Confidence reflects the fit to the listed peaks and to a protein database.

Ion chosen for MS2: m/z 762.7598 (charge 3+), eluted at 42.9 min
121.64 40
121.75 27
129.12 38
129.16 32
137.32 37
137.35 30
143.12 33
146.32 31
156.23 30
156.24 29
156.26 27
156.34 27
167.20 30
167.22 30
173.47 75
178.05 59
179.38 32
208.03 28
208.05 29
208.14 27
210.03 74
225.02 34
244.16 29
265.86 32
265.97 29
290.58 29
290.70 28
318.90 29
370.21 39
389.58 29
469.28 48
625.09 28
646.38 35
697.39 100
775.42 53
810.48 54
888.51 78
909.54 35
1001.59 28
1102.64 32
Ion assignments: 646.38 is y6, 775.42 is y7 +E, 888.51 is y8 +L, 1001.59 is y9 +L, 1102.64 is y10 +T, 370.21 is b3 +(+57.02)-IAQ, 469.28 is b4 +V, 697.39 is b6 +LD, 810.48 is b7 +I, 909.54 is b8 +V, 143.12 is a1
Top hit: (+57.02)-IAQVLDIVSGMTLLEASELVK, fair
Neutral mass: 2285.258 Da

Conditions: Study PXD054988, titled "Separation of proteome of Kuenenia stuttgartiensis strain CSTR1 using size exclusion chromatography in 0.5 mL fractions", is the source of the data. The sample material stems from Candidatus Kuenenia stuttgartensis. French press lysis, SEC (Superdex 200, 100 mM ammonium bicarbonate), GAPDH internal standard, DTT/IAA, trypsin digestion, C18 desalting, nano-LC-MS/MS on Orbitrap Fusion, 60 min gradient. The protein sample was treated with trypsin for digestion. Acquired on Orbitrap Fusion with HCD.